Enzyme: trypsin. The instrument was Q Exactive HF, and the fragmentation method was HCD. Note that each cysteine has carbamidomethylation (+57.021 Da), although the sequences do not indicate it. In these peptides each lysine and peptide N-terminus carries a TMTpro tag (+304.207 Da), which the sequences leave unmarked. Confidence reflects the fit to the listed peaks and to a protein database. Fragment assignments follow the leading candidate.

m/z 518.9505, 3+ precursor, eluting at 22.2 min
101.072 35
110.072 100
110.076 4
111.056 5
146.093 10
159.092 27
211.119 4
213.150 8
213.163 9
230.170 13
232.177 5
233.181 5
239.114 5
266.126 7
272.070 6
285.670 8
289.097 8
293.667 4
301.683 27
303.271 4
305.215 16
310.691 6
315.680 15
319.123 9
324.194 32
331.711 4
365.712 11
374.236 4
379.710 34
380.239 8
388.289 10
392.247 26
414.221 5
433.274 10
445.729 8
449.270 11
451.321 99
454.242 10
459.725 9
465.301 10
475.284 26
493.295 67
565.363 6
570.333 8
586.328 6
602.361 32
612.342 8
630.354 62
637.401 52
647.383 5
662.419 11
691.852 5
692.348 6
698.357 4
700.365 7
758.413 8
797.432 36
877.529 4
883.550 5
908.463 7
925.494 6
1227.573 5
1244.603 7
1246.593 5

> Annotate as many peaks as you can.
- Imm-H, 110.072
- y1, 451.321
- b2, 493.295
- b3, 630.354
- y2, 637.401
- y3, 797.432
- Imm-Q, 101.072
- b4^2+, 379.710
- a3, 602.361
- Imm-W, 159.092
- b1, 392.247
- b2-H2O, 475.284
- cleaved tag, 305.215
- b3^2+, 315.680
- a2, 465.301
- b5^2+, 459.725
- b3-H2O, 612.342
- b4, 758.413
- int(QC), 289.097
- y4-NH3, 908.463
- int(HQ), 266.126
- y4, 925.494
- y2-NH3^2+, 310.691
- int(TH), 239.114
- int(TH-CO), 211.119

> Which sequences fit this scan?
{"STHQCWK": "99%"}

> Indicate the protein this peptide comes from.
Inorganic pyrophosphatase 2, mitochondrial (PPA2, Q9H2U2), residues 270 to 276.

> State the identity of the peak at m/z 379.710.
For m/z 379.710, the assignment is b4^2+: the first 4 residues (STHQ), charge 2+.

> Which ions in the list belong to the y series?
y1, y2, y3 and y4.